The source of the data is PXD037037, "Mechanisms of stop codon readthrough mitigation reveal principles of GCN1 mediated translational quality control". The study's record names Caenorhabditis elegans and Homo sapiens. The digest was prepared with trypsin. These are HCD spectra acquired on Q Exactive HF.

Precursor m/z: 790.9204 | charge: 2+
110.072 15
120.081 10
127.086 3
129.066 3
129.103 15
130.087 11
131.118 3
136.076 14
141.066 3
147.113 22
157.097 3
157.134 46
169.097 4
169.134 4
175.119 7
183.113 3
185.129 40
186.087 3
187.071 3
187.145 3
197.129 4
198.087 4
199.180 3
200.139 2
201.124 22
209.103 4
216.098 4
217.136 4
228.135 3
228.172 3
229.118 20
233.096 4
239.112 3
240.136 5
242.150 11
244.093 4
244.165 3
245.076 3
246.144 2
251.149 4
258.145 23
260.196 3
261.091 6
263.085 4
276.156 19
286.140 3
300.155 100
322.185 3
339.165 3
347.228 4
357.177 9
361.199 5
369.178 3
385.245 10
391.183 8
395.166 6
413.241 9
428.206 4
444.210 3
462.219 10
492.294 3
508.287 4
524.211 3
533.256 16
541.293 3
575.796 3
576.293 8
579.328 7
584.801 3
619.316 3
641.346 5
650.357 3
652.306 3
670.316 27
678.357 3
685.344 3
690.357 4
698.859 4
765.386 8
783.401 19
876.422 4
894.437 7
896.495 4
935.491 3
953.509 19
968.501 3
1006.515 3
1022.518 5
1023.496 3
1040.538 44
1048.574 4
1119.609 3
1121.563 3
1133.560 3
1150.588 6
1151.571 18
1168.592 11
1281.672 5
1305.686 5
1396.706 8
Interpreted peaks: immonium H at 110.072, y1-H2O+ at 129.103, y1-NH3+ at 130.087, y1+ at 147.113, a2+ at 157.134, b2+ at 185.129, internal AD at 187.071, internal QS-H2O at 198.087, internal LD-CO at 201.124, internal HA at 209.103, internal QS at 216.098, internal LD at 229.118, internal LQ at 242.150, internal DE at 245.076, internal LH at 251.149, y2-H2O+ at 258.145, y2+ at 276.156, b3+ at 300.155, internal LHA at 322.185, internal DLQ at 357.177, a4+ at 385.245, y3+ at 391.183, internal HAAD at 395.166, b4+ at 413.241, y4-H2O+ at 444.210, y4+ at 462.219, y5+ at 533.256, b5+ at 541.293, y11-H2O++ at 575.796, y11-NH3++ at 576.293, y11++ at 584.801, y12++ at 641.346, y6-H2O+ at 652.306, y6+ at 670.316, b7+ at 685.344, y13++ at 698.859, y7-H2O+ at 765.386, y7+ at 783.401, y8+ at 896.495, y9-H2O+ at 935.491, y9+ at 953.509, y10-H2O+ at 1022.518, y10+ at 1040.538, b10+ at 1048.574, b11+ at 1119.609, y11-H2O+ at 1150.588, y11-NH3+ at 1151.571, y11+ at 1168.592, y12+ at 1281.672, b13+ at 1305.686, y13+ at 1396.706
Best hit: ALDLQSGILHAADEK, probability 99%
Modified residues: none
Formula: C68H113N19O24
Bonds covered: 13 of 14
From protein: Probable 26S proteasome regulatory subunit rpn-6.1 (rpn-6.1, Q20938)
Species: Caenorhabditis elegans
Cleavage: one end was not made by the enzyme
Order not fixed by the main ion series: A1-L2